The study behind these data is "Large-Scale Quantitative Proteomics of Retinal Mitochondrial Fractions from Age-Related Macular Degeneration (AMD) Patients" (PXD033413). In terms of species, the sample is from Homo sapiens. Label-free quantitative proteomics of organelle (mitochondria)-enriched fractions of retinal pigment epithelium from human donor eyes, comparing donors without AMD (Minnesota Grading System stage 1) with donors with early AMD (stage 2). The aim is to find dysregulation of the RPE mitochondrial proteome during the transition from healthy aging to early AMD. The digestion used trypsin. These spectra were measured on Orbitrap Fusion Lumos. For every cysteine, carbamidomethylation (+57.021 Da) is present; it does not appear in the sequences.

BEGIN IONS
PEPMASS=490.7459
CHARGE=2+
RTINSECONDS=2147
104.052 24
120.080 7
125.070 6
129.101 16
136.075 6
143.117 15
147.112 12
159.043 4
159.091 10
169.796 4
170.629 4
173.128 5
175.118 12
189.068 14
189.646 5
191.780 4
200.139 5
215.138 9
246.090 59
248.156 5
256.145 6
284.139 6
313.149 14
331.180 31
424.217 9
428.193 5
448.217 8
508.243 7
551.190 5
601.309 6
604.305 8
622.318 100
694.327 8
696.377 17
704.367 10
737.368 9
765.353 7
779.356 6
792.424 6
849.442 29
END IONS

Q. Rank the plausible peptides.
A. MGGIPTNYK
Assignment confidence: 99%

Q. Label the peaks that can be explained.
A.
ion	m/z
imm. M	104.052
y1-H2O	129.101
imm. Y	136.075
y1	147.112
b2	189.068
b3	246.090
int(PTN)	313.149
y3	424.217
y4-NH3	508.243
y5-H2O	604.305
y5	622.318
y7	792.424
y8	849.442

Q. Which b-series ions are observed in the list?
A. b2 and b3.

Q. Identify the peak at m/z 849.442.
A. m/z 849.442 is identified as y8, representing the last 8 residues (GGIPTNYK), charge 1+.

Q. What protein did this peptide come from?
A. Succinate dehydrogenase [ubiquinone] flavoprotein subunit, mitochondrial (SDHA, P31040), residues 410 to 418.

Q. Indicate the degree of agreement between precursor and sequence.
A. theoretical_mz=490.7471; error=-2.5 ppm.